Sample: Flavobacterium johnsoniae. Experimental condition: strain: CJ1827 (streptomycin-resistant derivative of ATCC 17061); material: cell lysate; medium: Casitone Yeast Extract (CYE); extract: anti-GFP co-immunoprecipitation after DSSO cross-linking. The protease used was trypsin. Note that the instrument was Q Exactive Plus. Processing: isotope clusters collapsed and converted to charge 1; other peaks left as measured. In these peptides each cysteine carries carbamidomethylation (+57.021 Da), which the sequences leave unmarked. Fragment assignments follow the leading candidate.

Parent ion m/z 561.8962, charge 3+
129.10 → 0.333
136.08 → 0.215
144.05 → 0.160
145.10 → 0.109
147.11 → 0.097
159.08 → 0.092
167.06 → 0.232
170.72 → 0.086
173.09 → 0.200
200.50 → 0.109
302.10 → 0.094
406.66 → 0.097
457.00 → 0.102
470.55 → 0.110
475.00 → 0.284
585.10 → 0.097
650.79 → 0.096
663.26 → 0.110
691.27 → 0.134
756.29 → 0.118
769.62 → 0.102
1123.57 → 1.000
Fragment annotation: 129.10 (y1-H2O) | 136.08 (immonium Y) | 145.10 (a2) | 147.11 (y1) | 173.09 (b2) | 302.10 (int. DAD) | 663.26 (y10++) | 691.27 (y5) | 756.29 (y12++)
Best hit: ATDADYENLHSCCK [0.90]
Mods: only the fixed ones
Formula: C67H102N20O27S2
Calculated mass: 1682.6665 Da
Mass error: +0.2 ppm
Matched intensity: 35%
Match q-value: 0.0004
Protein: Copper chaperone CopZ (SAMN05444388_101490, A0A1M5GNC7)
Position in protein: 96-109
Species: Flavobacterium johnsoniae
Precursor neutral mass: 1682.667 Da